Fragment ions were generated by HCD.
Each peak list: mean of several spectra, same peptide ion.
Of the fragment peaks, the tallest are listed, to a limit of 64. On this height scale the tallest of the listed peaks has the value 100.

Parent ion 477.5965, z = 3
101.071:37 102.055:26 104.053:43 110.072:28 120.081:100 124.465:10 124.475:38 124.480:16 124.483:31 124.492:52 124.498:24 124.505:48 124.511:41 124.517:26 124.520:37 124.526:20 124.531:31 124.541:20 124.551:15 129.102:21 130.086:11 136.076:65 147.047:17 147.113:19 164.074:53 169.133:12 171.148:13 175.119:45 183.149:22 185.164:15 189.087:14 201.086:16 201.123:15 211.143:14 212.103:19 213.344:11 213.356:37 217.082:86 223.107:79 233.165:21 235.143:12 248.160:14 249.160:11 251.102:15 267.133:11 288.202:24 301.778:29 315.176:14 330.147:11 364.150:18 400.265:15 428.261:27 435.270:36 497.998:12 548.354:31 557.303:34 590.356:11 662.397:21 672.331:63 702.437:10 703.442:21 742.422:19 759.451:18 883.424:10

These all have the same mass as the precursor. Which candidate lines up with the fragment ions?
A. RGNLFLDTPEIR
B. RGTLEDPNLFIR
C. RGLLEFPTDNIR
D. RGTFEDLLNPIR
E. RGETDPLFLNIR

Option B: RGTLEDPNLFIR.

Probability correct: 99%
Fragment annotation: [(102.055, "imm(E)"), (120.081, "imm(F)"), (175.119, "y1"), (288.202, "y2"), (315.176, "b3"), (400.265, "a4"), (428.261, "b4"), (435.270, "y3"), (548.354, "y4"), (557.303, "b5"), (662.397, "y5"), (672.331, "b6"), (742.422, "y6-17"), (759.451, "y6"), (883.424, "b8")]